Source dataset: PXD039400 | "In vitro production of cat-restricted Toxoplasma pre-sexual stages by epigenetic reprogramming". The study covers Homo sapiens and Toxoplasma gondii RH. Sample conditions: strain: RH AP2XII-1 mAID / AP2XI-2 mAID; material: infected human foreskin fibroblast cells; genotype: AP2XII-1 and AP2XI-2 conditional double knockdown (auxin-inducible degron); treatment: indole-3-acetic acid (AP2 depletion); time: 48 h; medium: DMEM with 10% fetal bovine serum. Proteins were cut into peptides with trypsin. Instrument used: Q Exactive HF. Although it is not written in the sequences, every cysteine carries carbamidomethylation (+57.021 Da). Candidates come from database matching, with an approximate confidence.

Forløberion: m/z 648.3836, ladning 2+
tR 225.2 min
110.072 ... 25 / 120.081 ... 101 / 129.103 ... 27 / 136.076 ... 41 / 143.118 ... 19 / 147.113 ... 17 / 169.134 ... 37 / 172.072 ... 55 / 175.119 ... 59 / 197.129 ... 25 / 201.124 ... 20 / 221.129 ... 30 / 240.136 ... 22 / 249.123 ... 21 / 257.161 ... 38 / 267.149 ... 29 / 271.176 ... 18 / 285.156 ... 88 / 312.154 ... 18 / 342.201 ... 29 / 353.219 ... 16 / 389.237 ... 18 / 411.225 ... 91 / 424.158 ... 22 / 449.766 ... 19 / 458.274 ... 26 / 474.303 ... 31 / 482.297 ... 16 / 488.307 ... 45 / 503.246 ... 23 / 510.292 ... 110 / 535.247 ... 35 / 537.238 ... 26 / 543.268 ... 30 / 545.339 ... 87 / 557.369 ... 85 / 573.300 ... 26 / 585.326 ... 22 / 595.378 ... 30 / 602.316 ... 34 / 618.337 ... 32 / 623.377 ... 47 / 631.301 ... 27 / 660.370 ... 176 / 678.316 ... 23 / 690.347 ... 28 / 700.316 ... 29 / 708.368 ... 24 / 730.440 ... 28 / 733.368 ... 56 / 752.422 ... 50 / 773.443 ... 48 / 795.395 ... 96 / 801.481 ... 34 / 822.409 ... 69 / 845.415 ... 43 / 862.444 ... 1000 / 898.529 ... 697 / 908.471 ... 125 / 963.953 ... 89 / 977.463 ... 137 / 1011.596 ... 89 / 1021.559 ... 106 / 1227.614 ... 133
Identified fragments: 147.113 is y1 | 389.237 is y3 | 488.307 is y4 | 730.440 is y6 | 801.481 is y7 | 898.529 is y8 | 449.766 is y8++ | 1011.596 is y9 | 172.072 is b2 | 285.156 is b3 | 129.103 is y1-H2O | 267.149 is b3-H2O | 257.161 is a3 | 342.201 is internal LEV | 411.225 is internal PALE | 510.292 is internal PALEV | 623.377 is internal PALEVL
Peptide matches:
#1 GNILPALEVLEK: high
Mods: none
Formula: C59H102N14O18
Precursor mass error: +2.3 ppm
Matched intensity: 31%
Cleavages seen: 8 of 11
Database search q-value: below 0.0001
Taxon: Toxoplasma gondii
Observed mass: 1294.753 Da
Order not fixed by the main ion series: G1-N2, L7-E8, L10-E11